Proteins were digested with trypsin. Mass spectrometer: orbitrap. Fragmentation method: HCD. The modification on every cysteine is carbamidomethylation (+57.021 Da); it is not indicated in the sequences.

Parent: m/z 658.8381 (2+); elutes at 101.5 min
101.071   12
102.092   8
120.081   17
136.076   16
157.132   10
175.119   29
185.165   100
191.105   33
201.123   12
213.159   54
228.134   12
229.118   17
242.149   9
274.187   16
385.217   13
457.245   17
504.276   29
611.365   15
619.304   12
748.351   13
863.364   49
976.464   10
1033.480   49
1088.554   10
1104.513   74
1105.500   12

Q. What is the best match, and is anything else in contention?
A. VLAGLDEDTEVR, probability 99%

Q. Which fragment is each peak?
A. a2 185.165; y10 1104.513; b2 213.159; y9 1033.480; y7 863.364; y4 504.276; y1 175.119; int(LD) 229.118; y2 274.187; y3-H2O 385.217; y6 748.351; int(LD-CO) 201.123; y5 619.304; y8 976.464; int(LAG) 242.149